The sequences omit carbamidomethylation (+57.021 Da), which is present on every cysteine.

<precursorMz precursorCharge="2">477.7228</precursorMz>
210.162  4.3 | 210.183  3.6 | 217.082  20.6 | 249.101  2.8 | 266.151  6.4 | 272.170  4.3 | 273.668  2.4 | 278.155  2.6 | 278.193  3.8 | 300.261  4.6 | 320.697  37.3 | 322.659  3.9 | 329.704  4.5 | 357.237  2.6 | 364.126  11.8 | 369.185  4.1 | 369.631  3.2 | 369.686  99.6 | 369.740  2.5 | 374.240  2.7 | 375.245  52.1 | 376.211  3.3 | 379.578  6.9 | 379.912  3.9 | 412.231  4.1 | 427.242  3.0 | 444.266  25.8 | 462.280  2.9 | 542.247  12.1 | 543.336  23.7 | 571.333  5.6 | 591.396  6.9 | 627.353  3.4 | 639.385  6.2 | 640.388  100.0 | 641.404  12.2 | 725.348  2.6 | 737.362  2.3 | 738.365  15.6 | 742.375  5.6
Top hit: SEPVS(+79.97)PPR(+6.02) [0.99]
Modified residues: phosphorylation on S5 and a heavy SILAC label on R8
Elemental formula: C31[13C]6H62N11O16P
Error: -0.5 ppm
Cleavages seen: 4 of 7
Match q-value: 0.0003
From protein: Myocyte-specific enhancer factor 2C (MEF2C, Q06413)
Location: 392-399
Order not fixed by the main ion series: S1-E2, P3-V4, P7-R8
Marked peaks:
- 217.082: b2
- 272.170: y5-H3PO4^2
- 278.193: y2
- 320.697: y6-H3PO4^2
- 357.237: y3-H2O
- 364.126: int PVS(+79.97)
- 369.686: y6^2
- 375.245: y3
- 444.266: y4-H3PO4
- 542.247: y4
- 543.336: y5-H3PO4
- 640.388: y6-H3PO4
- 738.365: y6

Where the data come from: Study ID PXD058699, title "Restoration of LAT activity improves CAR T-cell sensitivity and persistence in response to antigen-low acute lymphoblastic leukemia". The sample was obtained from Homo sapiens. Sample details: strain: Jurkat (CD22BBz CAR clone) co-incubated with NALM6; material: cells; time: 15 min co-incubation; extract: phosphopeptides (TiO2 and Fe-NTA enrichment); fraction: high pH fraction 5. Proteolysis was carried out with trypsin. Instrument: Q Exactive HF-X; fragmentation: HCD.